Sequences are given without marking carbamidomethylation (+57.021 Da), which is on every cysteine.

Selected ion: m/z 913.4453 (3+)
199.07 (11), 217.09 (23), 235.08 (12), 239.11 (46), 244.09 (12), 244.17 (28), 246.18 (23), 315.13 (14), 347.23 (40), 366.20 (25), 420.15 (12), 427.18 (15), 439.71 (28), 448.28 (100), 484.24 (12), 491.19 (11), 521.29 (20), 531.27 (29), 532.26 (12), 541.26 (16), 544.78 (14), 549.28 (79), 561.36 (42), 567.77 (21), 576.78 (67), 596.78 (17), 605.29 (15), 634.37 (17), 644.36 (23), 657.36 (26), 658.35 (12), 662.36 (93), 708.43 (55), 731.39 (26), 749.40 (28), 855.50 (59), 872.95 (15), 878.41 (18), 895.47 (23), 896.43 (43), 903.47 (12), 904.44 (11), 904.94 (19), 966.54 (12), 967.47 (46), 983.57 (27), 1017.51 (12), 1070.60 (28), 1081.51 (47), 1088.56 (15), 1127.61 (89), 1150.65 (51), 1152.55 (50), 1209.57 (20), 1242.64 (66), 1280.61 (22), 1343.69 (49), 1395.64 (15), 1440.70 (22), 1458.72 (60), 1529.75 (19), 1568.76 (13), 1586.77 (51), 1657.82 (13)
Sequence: HTGPGVLSM(ox)ANAGADTN(deam)GSQFFITTVK
Confidence in the match: high, 99%
Competing matches: none in contention
Chemical formula: C118H184N32O41S
Precursor mass error: +4.5 ppm
Matched intensity: 83%
Cleavages seen: 20 of 26
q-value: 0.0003
Species: Bombyx mori
Neutral mass: 2737.314 Da
Residues the ladder does not order: H1-T2, G3-V6, S19-Q20, V26-K27
Fragment annotation:
internal SM(ox) 235.08
b2 239.11
internal GAD 244.09
y2 246.18
internal AGAD 315.13
y3 347.23
b8-H2O++ 366.20
b9-H2O++ 439.71
y4 448.28
b10++ 484.24
a6 521.29
b6-H2O 531.27
b11-H2O++ 532.26
b11++ 541.26
b6 549.28
y5 561.36
b12-H2O++ 567.77
b12++ 576.78
b13-NH3++ 596.78
b13++ 605.29
a7 634.37
b7-H2O 644.36
b7 662.36
y6 708.43
b8-H2O 731.39
b8 749.40
y7 855.50
b9 896.43
b10-CH4SO 903.47
b10 967.47
b11-CH4SO 1017.51
y9 1070.60
b11 1081.51
b12-CH4SO 1088.56
y10 1127.61
b12 1152.55
b13 1209.57
y11 1242.64
b14 1280.61
y12 1343.69
b15 1395.64
y13-H2O 1440.70
y13 1458.72
y14 1529.75
y15-H2O 1568.76
y15 1586.77
y16 1657.82

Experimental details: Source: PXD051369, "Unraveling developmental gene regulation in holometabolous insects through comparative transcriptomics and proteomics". Biological source: Bombyx mori. Experimental condition: material: whole animal; time: pupa, day 3 post-pupation; stage: pupa. Proteolysis: trypsin. Mass spectrometer Orbitrap Exploris 480, fragmentation HCD.